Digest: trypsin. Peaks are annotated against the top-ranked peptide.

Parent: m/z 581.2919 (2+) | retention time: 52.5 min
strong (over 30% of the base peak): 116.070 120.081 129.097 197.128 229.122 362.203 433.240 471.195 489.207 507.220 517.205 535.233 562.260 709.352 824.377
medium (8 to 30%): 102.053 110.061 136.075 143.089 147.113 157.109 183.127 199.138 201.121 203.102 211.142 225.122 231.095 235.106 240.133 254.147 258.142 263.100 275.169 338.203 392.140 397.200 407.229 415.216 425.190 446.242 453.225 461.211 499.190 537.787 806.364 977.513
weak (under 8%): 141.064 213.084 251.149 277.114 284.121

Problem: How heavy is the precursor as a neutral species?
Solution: That works out to 1160.569 Da: (m/z − 1.00728) × 2.

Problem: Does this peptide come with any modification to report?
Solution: Yes, the following: cyclisation to pyroglutamate on the N-terminus.

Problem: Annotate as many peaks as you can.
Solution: {"120.081": "imm(F)", "147.113": "y1+", "197.128": "a2+", "225.122": "b2+", "258.142": "y2-NH3+", "275.169": "y2+", "338.203": "b3+", "362.203": "y3+", "433.240": "y4+", "709.352": "y6+", "806.364": "y7-H2O+", "824.377": "y7+"}

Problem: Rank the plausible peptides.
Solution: [Gln->pyro-Glu]-QILDFEASQK
Reliability: 99%

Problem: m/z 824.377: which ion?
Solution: mz=824.377; ion=y7+; description=the last 7 residues (DFEASQK), charge 1+